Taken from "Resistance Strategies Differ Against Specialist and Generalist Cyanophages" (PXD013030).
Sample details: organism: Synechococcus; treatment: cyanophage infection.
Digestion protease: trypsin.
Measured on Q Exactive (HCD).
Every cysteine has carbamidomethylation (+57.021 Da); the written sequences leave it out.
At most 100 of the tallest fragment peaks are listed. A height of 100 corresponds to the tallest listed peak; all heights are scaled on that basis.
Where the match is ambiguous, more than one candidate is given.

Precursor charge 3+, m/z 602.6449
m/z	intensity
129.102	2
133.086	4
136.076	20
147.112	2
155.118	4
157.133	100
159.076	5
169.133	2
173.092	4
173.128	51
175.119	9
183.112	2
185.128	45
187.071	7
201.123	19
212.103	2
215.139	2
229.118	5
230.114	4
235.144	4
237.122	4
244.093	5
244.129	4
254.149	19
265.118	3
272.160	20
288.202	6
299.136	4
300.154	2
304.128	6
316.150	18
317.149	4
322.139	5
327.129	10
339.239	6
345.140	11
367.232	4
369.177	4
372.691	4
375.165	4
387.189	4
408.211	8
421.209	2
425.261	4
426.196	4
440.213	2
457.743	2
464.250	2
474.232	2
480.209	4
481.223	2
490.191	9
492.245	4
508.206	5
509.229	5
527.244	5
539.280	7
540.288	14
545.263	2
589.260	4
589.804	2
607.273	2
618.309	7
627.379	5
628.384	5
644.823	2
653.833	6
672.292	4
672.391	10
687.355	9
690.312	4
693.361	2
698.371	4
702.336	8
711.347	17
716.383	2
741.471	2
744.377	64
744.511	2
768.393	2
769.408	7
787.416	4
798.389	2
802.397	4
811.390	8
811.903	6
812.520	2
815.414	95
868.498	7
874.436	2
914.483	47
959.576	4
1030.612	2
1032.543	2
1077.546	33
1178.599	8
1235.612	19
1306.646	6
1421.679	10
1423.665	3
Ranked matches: {"ALSIDAGTYVAGFS[+27.9949]HLR": 0.90}
Formula: C81H124N22O25 | Calculated mass: 1804.9108 Da | Mass error: +1.1 ppm | Matched intensity: 81% | Bond coverage: 15 of 16 | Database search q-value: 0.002 | Neutral mass: 1804.913 Da | Stretches of unproven order: A1-L2
Matched peaks: 157.133 = a2 | 815.414 = y7 | 744.377 = y6 | 173.128 = int. LS-CO | 914.483 = y8 | 185.128 = b2 | 1077.546 = y9 | 272.160 = b3 | 136.076 = imm(Y) | 201.123 = int. LS | 1235.612 = y11 | 254.149 = b3-H2O | 316.150 = int. SID | 711.347 = y13^2 | 540.288 = y4 | 345.140 = int. DAGT | 1421.679 = y13 | 175.119 = y1 | 687.355 = y5 | 702.336 = y13-H2O^2 | 811.390 = y15^2 | 1178.599 = y10 | 408.211 = y7^2 | 618.309 = y11^2 | 539.280 = y9^2 | 187.071 = int. DA | 304.128 = int. GTY-H2O | 653.833 = y12^2 | 1306.646 = y12 | 288.202 = y2 | 159.076 = int. GT | 229.118 = int. ID | 244.093 = int. DAG | 322.139 = int. GTY | 802.397 = y15-H2O^2 | 367.232 = b4-H2O | 425.261 = y3 | 372.691 = y6^2 | 387.189 = int. SIDA | 230.114 = int. AGT | 237.122 = int. TY-CO | 265.118 = int. TY | 874.436 = b9-H2O | 644.823 = y12-H2O^2 | 212.103 = int. AGT-H2O | 300.154 = int. IDA | 457.743 = y8^2 | 798.389 = y7-NH3 | 589.804 = y10^2 | 421.209 = int. GTYV | 183.112 = int. LS-H2O